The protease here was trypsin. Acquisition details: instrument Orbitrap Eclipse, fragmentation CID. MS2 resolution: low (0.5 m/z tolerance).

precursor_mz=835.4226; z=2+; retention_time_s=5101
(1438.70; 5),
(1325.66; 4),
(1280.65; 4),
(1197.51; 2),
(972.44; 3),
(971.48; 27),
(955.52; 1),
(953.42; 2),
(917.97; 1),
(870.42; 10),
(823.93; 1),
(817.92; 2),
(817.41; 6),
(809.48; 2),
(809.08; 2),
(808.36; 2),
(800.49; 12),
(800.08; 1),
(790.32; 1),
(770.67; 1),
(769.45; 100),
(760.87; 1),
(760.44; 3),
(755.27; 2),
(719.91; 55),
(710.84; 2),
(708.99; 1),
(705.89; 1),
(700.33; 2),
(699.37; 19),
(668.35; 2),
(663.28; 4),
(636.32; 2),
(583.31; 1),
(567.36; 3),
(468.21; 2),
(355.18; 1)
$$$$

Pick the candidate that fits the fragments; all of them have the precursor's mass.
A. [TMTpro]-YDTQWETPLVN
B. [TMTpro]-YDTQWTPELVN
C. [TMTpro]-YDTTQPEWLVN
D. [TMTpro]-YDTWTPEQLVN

D, sequence [TMTpro]-YDTWTPEQLVN. Count the b and y ions that match: 4 for A, 4 for B, 4 for C and 9 for D.

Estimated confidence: 0.99
Assignments: 583.31 = b2; 699.37 = y6; 700.33 = y6 M+1; 800.49 = y7; 870.42 = b4; 953.42 = b5-H2O; 971.48 = b5; 972.44 = b5 M+1; 1325.66 = b8; 1438.70 = b9